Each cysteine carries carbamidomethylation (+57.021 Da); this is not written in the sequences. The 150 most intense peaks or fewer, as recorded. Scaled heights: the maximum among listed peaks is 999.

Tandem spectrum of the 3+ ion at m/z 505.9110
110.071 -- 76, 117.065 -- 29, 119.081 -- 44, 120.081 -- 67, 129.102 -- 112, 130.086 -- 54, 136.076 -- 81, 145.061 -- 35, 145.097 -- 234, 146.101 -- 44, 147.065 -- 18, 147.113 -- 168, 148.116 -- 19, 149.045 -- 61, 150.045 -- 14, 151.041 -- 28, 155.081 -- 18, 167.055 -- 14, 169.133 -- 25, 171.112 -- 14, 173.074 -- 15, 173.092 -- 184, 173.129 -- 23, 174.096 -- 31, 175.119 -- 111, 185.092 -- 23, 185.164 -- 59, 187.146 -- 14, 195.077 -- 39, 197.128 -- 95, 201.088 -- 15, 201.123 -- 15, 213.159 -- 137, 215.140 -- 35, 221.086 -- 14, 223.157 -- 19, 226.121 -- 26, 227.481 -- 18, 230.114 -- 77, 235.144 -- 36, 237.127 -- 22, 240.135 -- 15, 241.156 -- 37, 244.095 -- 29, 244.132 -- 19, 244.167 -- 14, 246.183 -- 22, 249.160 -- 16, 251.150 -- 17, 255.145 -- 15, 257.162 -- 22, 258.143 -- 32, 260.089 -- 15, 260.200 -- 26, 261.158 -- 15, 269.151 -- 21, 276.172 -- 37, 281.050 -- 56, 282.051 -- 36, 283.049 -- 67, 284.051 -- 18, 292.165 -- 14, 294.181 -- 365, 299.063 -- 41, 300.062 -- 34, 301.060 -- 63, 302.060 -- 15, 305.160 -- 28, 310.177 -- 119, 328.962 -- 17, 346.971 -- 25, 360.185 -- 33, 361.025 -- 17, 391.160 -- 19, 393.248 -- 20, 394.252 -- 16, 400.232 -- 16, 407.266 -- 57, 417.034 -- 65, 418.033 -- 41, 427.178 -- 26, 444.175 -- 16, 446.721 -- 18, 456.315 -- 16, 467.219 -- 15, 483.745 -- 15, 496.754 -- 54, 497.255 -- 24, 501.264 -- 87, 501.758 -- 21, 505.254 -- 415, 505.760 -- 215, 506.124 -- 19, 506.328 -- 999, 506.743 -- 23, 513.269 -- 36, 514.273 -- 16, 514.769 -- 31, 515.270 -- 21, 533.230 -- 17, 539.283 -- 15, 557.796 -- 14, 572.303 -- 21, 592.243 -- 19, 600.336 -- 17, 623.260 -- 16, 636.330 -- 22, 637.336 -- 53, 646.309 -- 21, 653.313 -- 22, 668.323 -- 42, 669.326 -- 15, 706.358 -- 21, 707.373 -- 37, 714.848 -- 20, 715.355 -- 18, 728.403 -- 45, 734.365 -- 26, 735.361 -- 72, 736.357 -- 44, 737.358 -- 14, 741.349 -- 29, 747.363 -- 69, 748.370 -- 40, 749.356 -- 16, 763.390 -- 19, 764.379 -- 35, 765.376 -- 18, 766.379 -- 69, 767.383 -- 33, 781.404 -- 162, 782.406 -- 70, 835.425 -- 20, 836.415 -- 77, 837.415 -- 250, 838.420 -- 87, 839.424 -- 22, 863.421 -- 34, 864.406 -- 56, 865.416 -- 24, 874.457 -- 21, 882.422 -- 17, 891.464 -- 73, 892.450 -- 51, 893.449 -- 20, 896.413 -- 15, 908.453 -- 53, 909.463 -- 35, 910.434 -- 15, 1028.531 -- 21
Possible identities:
#1 SGDEVHYQVTAGPR [0.90]
PTMs: none; Chemical formula: C64H98N20O23; Explained intensity: 8%; Source protein: Chondroitin sulfate proteoglycan 4 (CSPG4, F1MY84); Residues: 1157-1170; Taxon: Bos taurus; Order not fixed by the main ion series: E4-V5, V9-T10, A11-P13
Ions assigned:
  110.071 imm. H
  117.065 a2
  136.076 imm. Y
  145.061 b2
  175.119 y1
  255.145 y2-NH3
  260.089 b3
  292.165 y6-NH3^2
  400.232 y4
  514.769 y9^2
  515.270 y9^2 isotope
  600.336 y6
  714.848 y13^2
  715.355 y13^2 isotope
  728.403 y7
  874.457 y8-NH3
  891.464 y8
  1028.531 y9

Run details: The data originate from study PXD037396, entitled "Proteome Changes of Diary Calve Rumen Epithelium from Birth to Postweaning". The origin of the sample is Bos taurus. Conditions of this sample: strain: Holstein; material: rumen epithelium. The peptides result from digestion with trypsin. Acquisition details: instrument Q Exactive HF, fragmentation HCD.